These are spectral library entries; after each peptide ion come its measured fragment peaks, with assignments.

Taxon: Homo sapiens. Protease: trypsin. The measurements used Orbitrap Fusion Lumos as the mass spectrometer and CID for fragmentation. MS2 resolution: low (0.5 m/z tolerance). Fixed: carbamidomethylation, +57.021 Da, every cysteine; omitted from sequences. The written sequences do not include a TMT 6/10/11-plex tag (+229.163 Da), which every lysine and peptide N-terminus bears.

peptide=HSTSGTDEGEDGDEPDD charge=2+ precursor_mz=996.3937
346.2 (243) <y3+>, 367.2 (41) <b1+>, 417.3 (41), 475.1 (43) <y4+>, 523.4 (48), 538.3 (50), 567.3 (38), 648.2 (48),
674.1 (53), 732.5 (53), 741.9 (39), 756.1 (34), 759.9 (248), 762.3 (45) <y7+>, 782.6 (49) <b6-H2O+>, 791.3 (32),
800.5 (41) <b6+>, 801.5 (37), 806.4 (33), 810.6 (34), 824.3 (963) <b14++>, 825.1 (39), 847.2 (38), 850.5 (37),
872.8 (41), 880.9 (48), 901.0 (35), 905.4 (34), 915.6 (296) <b7+>, 916.6 (170) <b7+ isotope>, 921.6 (40), 930.5 (492),
931.3 (72), 939.2 (44), 940.9 (58), 948.3 (57) <y9+>, 954.2 (51), 956.4 (98), 969.0 (45), 979.0 (196),
985.8 (58), 1044.6 (93) <b8+>, 1045.6 (206), 1077.4 (107) <y10+>, 1078.5 (109), 1093.5 (37), 1102.6 (69), 1226.5 (32),
1230.7 (101) <b10+>, 1231.7 (277), 1263.7 (36), 1328.7 (33), 1340.7 (39), 1345.8 (195) <b11+>, 1346.7 (379), 1403.7 (67),
1500.7 (54), 1517.6 (157) <b13+>, 1518.7 (403), 1626.7 (39), 1629.8 (79), 1646.8 (260) <b14+>, 1647.8 (999), 1648.9 (57)
Reliability: secure

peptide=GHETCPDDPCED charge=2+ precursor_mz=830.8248
258.1 (40), 290.2 (10), 387.1 (71), 405.2 (22) <y3-H2O+>, 423.2 (33) <y3+>, 424.3 (21) <b2+>, 502.3 (53) <y4-H2O+>, 520.2 (412) <y4+>,
553.3 (28) <b3+>, 562.3 (12), 571.3 (38) <b8++>, 610.6 (12), 619.8 (24) <b9++>, 635.3 (65) <y5+>, 654.4 (67) <b4+>, 685.9 (43),
691.0 (17), 699.8 (69) <b10++>, 714.3 (35), 719.0 (48), 723.4 (16), 750.3 (15), 755.4 (22), 764.4 (244) <b11++>,
773.3 (13), 785.5 (17), 786.4 (15), 797.4 (14), 799.0 (15), 813.0 (51), 814.4 (235) <b5+>, 815.3 (17) <b5+ isotope>,
821.9 (48) <precursor-H2O++>, 847.3 (135) <y7+>, 848.4 (16) <y7+ isotope>, 1007.4 (61) <y8+>, 1026.6 (153) <b7+>, 1108.5 (20), 1123.6 (39) <b8-H2O+>, 1140.6 (10),
1141.6 (999) <b8+>, 1142.9 (14), 1237.4 (14), 1238.5 (14)
Reliability: secure